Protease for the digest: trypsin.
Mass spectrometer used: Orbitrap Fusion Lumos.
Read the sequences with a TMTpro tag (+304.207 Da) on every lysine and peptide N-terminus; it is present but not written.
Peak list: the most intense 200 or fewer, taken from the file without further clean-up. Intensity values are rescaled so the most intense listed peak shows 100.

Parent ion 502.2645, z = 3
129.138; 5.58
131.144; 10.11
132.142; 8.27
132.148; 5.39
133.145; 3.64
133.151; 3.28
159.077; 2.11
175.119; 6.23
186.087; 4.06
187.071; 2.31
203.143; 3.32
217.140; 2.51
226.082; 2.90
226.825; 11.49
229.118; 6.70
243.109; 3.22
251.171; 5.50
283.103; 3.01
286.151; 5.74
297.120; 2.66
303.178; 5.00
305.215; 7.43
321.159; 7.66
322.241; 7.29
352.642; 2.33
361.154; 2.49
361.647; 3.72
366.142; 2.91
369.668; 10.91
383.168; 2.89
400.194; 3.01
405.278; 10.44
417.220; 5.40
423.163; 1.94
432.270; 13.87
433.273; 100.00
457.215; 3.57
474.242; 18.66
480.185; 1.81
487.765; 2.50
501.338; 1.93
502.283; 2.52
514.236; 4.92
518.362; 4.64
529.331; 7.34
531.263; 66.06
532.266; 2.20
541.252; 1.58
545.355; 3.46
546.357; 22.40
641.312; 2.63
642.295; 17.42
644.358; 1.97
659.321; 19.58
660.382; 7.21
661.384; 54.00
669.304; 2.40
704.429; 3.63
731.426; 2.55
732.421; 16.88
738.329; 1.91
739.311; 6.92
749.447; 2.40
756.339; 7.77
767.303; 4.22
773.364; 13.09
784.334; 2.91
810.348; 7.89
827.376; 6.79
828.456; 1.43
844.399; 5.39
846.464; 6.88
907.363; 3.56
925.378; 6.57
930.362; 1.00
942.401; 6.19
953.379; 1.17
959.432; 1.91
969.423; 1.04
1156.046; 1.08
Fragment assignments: 175.119 y1 +R; 303.178 y2 +Q; 417.220 y3 +N; 474.242 y4 +G; 531.263 y5 +G; 659.321 y6 +Q; 773.364 y7 +N; 844.399 y8 +A; 959.432 y9 +D; 433.273 b1 +Q; 546.357 b2 +I; 661.384 b3 +D; 732.421 b4 +A; 846.464 b5 +N; 286.151 y2-NH3; 400.194 y3-NH3; 457.215 y4-NH3; 514.236 y5-NH3; 642.295 y6-NH3; 756.339 y7-NH3; 827.376 y8-NH3; 942.401 y9-NH3; 529.331 b2-NH3; 644.358 b3-NH3; 828.456 b5-H2O; 405.278 a1; 518.362 a2; 704.429 a4; 159.077 internal-DA-CO; 186.087 internal-AN; 187.071 internal-DA; 229.118 internal-ID; 243.109 internal-NQ; 305.215 intact tag; 129.138 reporter; 131.144 reporter; 132.142 reporter; 132.148 reporter; 133.145 reporter; 133.151 reporter; 532.266 y5+i
Match: QIDANQGGNQR - very high
Modifications: only the fixed ones | Cleavages seen: 10 of 10 | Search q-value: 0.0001 | Residues whose order the peaks leave open: none